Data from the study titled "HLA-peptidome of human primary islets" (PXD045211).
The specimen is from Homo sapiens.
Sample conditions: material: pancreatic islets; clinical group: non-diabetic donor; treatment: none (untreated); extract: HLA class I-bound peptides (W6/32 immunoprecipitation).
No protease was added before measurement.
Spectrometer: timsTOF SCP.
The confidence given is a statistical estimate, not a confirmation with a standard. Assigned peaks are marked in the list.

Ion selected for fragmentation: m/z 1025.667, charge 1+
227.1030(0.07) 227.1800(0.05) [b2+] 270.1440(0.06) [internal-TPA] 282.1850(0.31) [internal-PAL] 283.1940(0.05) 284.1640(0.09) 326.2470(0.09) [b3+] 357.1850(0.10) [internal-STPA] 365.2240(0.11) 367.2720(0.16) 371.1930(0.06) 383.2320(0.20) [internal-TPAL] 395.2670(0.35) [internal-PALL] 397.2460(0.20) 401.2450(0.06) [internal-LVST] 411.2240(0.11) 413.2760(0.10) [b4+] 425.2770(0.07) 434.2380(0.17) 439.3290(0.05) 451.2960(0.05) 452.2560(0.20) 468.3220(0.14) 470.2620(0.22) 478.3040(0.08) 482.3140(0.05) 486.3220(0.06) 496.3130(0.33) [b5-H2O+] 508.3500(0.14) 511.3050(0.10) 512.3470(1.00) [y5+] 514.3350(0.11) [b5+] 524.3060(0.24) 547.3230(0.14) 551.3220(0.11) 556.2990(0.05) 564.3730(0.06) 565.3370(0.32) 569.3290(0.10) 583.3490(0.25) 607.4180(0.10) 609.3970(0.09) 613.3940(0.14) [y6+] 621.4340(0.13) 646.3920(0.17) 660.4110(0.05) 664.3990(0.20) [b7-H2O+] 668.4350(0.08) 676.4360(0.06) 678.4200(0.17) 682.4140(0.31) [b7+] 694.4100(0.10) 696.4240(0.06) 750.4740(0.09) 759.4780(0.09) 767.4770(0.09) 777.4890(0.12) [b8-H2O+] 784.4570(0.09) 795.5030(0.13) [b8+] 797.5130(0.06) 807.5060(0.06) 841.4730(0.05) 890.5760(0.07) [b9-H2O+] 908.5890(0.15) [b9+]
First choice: ILVSTPALLV
Reliability: firm, 99%
Modified residues: none | Calculated mass: 1024.6532 Da | Explained intensity: 44% | Bonds covered: 7 of 9 | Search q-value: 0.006 | Source protein: Gap junction beta-1 protein (GJB1, P08034) | Neutral mass: 1024.660 Da